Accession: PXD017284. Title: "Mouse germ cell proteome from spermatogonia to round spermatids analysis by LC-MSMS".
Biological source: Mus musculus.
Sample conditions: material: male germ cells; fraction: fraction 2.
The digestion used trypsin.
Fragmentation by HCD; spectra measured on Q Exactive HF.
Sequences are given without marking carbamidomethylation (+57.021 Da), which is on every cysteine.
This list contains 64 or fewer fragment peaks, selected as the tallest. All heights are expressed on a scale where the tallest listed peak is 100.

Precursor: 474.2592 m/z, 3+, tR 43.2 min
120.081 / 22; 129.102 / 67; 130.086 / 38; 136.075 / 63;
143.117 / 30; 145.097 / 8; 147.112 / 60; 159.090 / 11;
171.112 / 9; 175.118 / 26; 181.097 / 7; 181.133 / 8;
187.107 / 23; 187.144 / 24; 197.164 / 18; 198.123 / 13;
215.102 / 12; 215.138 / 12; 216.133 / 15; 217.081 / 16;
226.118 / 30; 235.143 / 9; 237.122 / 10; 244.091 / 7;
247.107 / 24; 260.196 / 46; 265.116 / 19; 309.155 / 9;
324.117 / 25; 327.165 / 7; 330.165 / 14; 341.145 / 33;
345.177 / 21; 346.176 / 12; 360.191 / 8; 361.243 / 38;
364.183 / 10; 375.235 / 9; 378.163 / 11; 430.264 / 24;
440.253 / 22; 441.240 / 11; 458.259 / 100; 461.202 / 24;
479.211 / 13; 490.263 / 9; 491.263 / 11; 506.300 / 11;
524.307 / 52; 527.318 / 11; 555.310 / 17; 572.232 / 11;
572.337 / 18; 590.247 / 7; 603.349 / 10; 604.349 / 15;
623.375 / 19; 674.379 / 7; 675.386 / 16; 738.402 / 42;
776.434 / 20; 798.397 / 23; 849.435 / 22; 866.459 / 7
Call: KSELPQDVYTIK (prob. 99%)
PTMs: none; Calculated mass: 1419.7609 Da; Observed mass: 1419.756 Da; Residues the ladder does not order: K1-S2
Matched peaks:
120.081 / 22 [unassigned]; 129.102 / 67 [y1-H2O]; 130.086 / 38 [y1-NH3]; 136.075 / 63 [imm(Y)];
143.117 / 30 [unassigned]; 145.097 / 8 [unassigned]; 147.112 / 60 [y1]; 159.090 / 11 [unassigned];
171.112 / 9 [unassigned]; 175.118 / 26 [unassigned]; 181.097 / 7 [unassigned]; 181.133 / 8 [unassigned];
187.107 / 23 [int DV-CO]; 187.144 / 24 [int TI-CO]; 197.164 / 18 [unassigned]; 198.123 / 13 [b2-H2O];
215.102 / 12 [int DV]; 215.138 / 12 [int TI]; 216.133 / 15 [b2]; 217.081 / 16 [int SE];
226.118 / 30 [int PQ]; 235.143 / 9 [unassigned]; 237.122 / 10 [int YT-CO]; 244.091 / 7 [int QD];
247.107 / 24 [int YT-H2O]; 260.196 / 46 [y2]; 265.116 / 19 [int YT]; 309.155 / 9 [unassigned];
324.117 / 25 [unassigned]; 327.165 / 7 [b3-H2O]; 330.165 / 14 [int SEL]; 341.145 / 33 [int PQD];
345.177 / 21 [b3]; 346.176 / 12 [int VYT-H2O]; 360.191 / 8 [unassigned]; 361.243 / 38 [y3];
364.183 / 10 [int VYT]; 375.235 / 9 [unassigned]; 378.163 / 11 [int DVY]; 430.264 / 24 [a4];
440.253 / 22 [b4-H2O]; 441.240 / 11 [unassigned]; 458.259 / 100 [b4]; 461.202 / 24 [unassigned];
479.211 / 13 [int DVYT]; 490.263 / 9 [unassigned]; 491.263 / 11 [unassigned]; 506.300 / 11 [y4-H2O];
524.307 / 52 [y4]; 527.318 / 11 [a5]; 555.310 / 17 [b5]; 572.232 / 11 [unassigned];
572.337 / 18 [unassigned]; 590.247 / 7 [unassigned]; 603.349 / 10 [unassigned]; 604.349 / 15 [unassigned];
623.375 / 19 [y5]; 674.379 / 7 [unassigned]; 675.386 / 16 [unassigned]; 738.402 / 42 [y6];
776.434 / 20 [unassigned]; 798.397 / 23 [b7]; 849.435 / 22 [y7-NH3]; 866.459 / 7 [y7]